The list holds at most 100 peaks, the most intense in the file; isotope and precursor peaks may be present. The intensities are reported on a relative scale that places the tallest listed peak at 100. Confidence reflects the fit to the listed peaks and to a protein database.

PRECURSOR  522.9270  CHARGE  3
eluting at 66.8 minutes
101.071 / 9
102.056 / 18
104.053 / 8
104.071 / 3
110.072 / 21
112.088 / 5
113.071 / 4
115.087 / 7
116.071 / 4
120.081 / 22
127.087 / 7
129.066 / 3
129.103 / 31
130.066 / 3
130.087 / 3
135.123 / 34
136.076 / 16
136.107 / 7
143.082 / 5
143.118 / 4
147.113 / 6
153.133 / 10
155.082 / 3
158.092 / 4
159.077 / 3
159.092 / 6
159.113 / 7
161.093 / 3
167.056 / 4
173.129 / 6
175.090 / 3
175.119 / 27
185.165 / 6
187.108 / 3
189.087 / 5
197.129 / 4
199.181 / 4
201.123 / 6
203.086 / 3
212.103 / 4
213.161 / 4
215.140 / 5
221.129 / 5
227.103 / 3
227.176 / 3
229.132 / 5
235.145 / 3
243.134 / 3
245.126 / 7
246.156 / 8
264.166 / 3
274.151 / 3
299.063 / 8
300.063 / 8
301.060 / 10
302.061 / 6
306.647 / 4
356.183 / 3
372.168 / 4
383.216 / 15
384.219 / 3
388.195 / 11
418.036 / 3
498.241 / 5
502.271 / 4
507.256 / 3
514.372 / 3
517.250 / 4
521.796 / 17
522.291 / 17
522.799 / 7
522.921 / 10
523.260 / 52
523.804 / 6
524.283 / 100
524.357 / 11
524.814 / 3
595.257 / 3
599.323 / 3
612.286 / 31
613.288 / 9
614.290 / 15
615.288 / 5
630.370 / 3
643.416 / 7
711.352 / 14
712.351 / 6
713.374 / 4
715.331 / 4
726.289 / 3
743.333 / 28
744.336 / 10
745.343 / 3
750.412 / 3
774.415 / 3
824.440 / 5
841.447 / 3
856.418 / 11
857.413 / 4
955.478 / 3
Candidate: (+43.01)-RTSPEELVNDHAR
Confidence: high, 99%
Could also be: nothing close
PTMs: carbamylation on the N-terminus; Elemental formula: C63H103N23O24; Calculated monoisotopic mass: 1565.7546 Da; Explained intensity: 32%; Bonds covered: 9 of 12; Neutral mass: 1565.759 Da
Peak assignments:
* 175.119 = y1
* 246.156 = y2
* 383.216 = y3
* 498.241 = y4
* 612.286 = y5
* 306.647 = y5²⁺
* 711.352 = y6
* 356.183 = y6²⁺
* 824.440 = y7
* 388.195 = b3
* 614.290 = b5
* 743.333 = b6
* 372.168 = b6²⁺
* 856.418 = b7
* 955.478 = b8
* 158.092 = y1-NH3
* 229.132 = y2-NH3
* 595.257 = y5-NH3
* 517.250 = precursor-NH3³⁺
* 102.056 = imm. E
* 110.072 = imm. H
* 112.088 = imm. R-NH3
* 384.219 = y3 iso1
* 613.288 = y5 iso1
* 615.288 = b5 iso1
* 712.351 = y6 iso1
* 744.336 = b6 iso1
* 745.343 = b6 iso2

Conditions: The biological material was derived from Homo sapiens. The proteins underwent trypsin digestion. How were the ions fragmented? By HCD.